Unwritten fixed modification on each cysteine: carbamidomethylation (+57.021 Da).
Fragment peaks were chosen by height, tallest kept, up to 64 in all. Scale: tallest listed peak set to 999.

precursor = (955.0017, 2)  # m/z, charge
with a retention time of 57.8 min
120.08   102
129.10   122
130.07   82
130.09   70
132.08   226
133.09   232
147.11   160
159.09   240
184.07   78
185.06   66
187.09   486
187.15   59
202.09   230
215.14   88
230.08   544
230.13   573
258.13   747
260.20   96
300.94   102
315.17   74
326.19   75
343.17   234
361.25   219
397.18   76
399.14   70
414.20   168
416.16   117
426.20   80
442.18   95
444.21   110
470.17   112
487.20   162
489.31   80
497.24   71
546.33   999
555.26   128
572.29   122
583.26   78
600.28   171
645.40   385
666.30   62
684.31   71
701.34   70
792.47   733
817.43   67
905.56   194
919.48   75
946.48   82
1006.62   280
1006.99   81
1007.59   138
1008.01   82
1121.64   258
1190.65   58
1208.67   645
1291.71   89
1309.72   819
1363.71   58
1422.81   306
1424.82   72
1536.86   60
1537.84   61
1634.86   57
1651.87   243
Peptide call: AWN[Deamidated]NLTSDTIFVGQTLK (confidence 0.55) or AWNN[Deamidated]LTSDTIFVGQTLK (confidence 0.45)
Too few site-determining ions to place the modification firmly.
Fragment assignments, taking the likeliest candidate: y1 +K at 147.11, y2 +L at 260.20, y3 +T at 361.25, y4 +Q at 489.31, y5 +G at 546.33, y6 +V at 645.40, y7 +F at 792.47, y8 +I at 905.56, y10 +DT at 1121.64, y11 +S at 1208.67, y12 +T at 1309.72, y13 +L at 1422.81, y14 +N at 1536.86, y15 +N[Deamidated] at 1651.87, y16^2 +W at 919.48, b2 +AW at 258.13, b4 +N[Deamidated]N at 487.20, b5 +L at 600.28, b6 +T at 701.34, y1-H2O at 129.10, y1-NH3 at 130.09, y11-H2O at 1190.65, y12-H2O at 1291.71, y15-NH3 at 1634.86, y15-H2O^2 at 817.43, b4-NH3 at 470.17, b5-NH3 at 583.26, b6-NH3 at 684.31, a2 at 230.13, a5 at 572.29, prec-NH3^2 at 946.48, internal-LT-CO at 187.15, internal-N[Deamidated]N-CO at 202.09, internal-LT at 215.14, internal-N[Deamidated]N at 230.08, internal-N[Deamidated]NL at 343.17, internal-WN[Deamidated]N at 416.16, internal-N[Deamidated]NLT at 444.21, F immonium at 120.08, W immonium at 159.09

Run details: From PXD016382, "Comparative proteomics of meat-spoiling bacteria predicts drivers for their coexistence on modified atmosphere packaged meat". Proteins were digested with trypsin. For these measurements the instrument was Q Exactive HF-X and fragmentation was done by HCD.